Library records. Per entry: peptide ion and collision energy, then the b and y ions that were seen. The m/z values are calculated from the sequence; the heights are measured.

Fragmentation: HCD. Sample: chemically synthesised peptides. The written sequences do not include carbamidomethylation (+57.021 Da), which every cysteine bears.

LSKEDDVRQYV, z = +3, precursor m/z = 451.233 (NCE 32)
- 118.086  920 (y1)
- 201.123  310 (b2)
- 281.150  210 (y2)
- 287.148  40 (b5^2)
- 329.218  100 (b3)
- 344.661  60 (b6^2)
- 409.208  40 (y3)
- 458.261  190 (b4)
- 472.246  540 (b8^2)
- 536.275  1000 (b9^2)
- 565.309  850 (y4)
- 573.288  170 (b5)
- 576.288  210 (y9^2)
- 617.807  120 (b10^2)
- 619.804  420 (y10^2)
- 664.378  640 (y5)
- 688.315  420 (b6)
- 779.405  250 (y6)
- 787.383  70 (b7)
- 894.432  460 (y7)
- 943.484  160 (b8)
- 1023.474  990 (y8)
- 1071.543  110 (b9)

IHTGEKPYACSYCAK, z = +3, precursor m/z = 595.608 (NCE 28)
- 147.113  40 (y1)
- 218.150  30 (y2)
- 251.150  530 (b2)
- 352.198  70 (b3)
- 378.181  30 (y3)
- 394.657  10 (y6^2)
- 463.740  20 (b8^2)
- 499.259  20 (b9^2)
- 538.262  20 (b5)
- 541.244  20 (y4)
- 560.234  110 (y9^2)
- 579.274  10 (b10^2)
- 624.281  60 (y10^2)
- 628.276  60 (y5)
- 666.357  20 (b6)
- 717.313  150 (y12^2)
- 767.837  1000 (y13^2)
- 788.307  90 (y6)
- 836.366  40 (y14^2)
- 859.344  90 (y7)
- 1022.407  40 (y8)
- 1119.460  200 (y9)

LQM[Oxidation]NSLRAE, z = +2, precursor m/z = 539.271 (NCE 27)
- 148.060  90 (y1)
- 219.098  50 (y2)
- 242.150  430 (b2)
- 375.199  120 (y3)
- 389.185  50 (b3)
- 418.700  90 (y7^2)
- 430.226  90 (b7^2)
- 465.745  70 (b8^2)
- 482.729  240 (y8^2)
- 488.283  90 (y4)
- 503.228  20 (b4)
- 575.315  120 (y5)
- 689.358  320 (y6)
- 836.393  1000 (y7)
- 859.445  40 (b7)
- 964.452  60 (y8)

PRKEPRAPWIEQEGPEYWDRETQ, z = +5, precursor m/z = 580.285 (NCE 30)
- 147.076  364 (y1)
- 248.124  91 (y2)
- 373.545  121 (b9^3)
- 411.240  30 (b10^3)
- 417.691  61 (y6^2)
- 454.254  61 (b11^3)
- 496.941  61 (b12^3)
- 511.299  91 (b4)
- 533.268  151 (y4)
- 558.962  61 (b14^3)
- 559.815  1000 (b9^2)
- 612.270  61 (y9^2)
- 616.357  606 (b10^2)
- 634.327  121 (b16^3)
- 648.295  424 (y5)
- 680.878  485 (b11^2)
- 744.907  212 (b12^2)
- 809.428  151 (b13^2)
- 834.374  333 (y6)
- 837.939  394 (b14^2)
- 950.987  151 (b16^2)
- 997.437  151 (y7)

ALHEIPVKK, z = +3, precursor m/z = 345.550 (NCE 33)
- 147.113  558 (y1)
- 185.128  70 (b2)
- 226.119  23 (b4^2)
- 236.168  314 (y4^2)
- 275.208  1000 (y2)
- 322.187  872 (b3)
- 374.276  360 (y3)
- 425.761  221 (y7^2)
- 451.230  732 (b4)
- 471.329  732 (y4)
- 564.314  151 (b5)
- 584.413  81 (y5)
- 713.456  58 (y6)

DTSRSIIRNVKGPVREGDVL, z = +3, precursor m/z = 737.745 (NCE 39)
- 132.102  406 (y1)
- 217.082  292 (b2)
- 231.170  115 (y2)
- 460.215  167 (b4)
- 465.262  365 (b8^2)
- 522.283  198 (b9^2)
- 547.247  188 (b5)
- 660.331  437 (b6)
- 664.376  156 (b12^2)
- 688.362  208 (y6)
- 773.415  333 (b7)
- 876.510  323 (y16^2)
- 884.484  386 (y8)
- 941.505  1000 (y9)
- 1069.600  448 (y10)
- 1168.668  177 (y11)
- 1282.711  188 (y12)